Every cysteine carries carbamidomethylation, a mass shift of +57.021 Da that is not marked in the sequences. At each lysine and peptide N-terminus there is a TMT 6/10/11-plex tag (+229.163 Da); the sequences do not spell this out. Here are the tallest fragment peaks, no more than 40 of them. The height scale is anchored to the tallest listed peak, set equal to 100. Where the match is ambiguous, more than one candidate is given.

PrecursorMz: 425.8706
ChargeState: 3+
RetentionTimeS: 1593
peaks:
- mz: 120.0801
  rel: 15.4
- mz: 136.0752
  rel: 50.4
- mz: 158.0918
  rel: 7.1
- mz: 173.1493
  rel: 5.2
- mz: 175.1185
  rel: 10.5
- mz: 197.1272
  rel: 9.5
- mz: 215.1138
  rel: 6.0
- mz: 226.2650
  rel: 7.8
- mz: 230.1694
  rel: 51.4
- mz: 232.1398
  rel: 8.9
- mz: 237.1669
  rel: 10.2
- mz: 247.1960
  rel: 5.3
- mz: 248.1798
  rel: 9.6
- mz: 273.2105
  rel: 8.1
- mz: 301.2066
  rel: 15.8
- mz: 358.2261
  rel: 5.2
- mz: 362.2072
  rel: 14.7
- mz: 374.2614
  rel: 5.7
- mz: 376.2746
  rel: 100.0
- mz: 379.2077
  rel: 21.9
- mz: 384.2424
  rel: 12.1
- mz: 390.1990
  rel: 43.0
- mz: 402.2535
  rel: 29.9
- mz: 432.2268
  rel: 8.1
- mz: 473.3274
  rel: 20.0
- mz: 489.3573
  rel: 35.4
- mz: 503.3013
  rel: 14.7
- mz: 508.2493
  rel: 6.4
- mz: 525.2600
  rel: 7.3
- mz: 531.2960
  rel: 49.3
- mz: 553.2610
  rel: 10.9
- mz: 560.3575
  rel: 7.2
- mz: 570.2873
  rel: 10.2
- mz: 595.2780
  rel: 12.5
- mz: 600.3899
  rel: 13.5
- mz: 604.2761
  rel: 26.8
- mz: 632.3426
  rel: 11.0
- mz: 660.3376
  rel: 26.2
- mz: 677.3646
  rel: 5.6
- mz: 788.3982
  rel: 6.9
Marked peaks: 175.1185 = y1; 232.1398 = y2; 379.2077 = y3; 508.2493 = y4; 595.2780 = y5; 390.1990 = b1; 553.2610 = b2; 158.0918 = y1-NH3; 215.1138 = y2-NH3; 362.2072 = a1; 120.0801 = Imm-F; 136.0752 = Imm-Y; 230.1694 = tag ion
Peptide: CYQSEFGR, 99%
Formula: C52[13C]4H83N14[15N]O17S
Calculated mass: 1274.5917 Da
Precursor error: -1.3 ppm
Intensity explained: 36%
Cleavages seen: 7 of 7
Source protein: Annexin A7 (ANXA7, P20073)
Residues: 298-305
Taxon: Homo sapiens
Measured neutral mass: 1274.590 Da

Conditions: Sample species: Homo sapiens. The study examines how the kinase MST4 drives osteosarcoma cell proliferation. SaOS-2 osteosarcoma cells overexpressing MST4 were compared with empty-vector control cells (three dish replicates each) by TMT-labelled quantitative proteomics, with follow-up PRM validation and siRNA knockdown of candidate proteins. Experimental condition: strain: SaOS-2; material: osteosarcoma cells; tmt mix: MST4 overexpression and empty vector control, three replicates each. Proteolytic enzyme: trypsin. MS instrument: Orbitrap Fusion | fragmentation: HCD.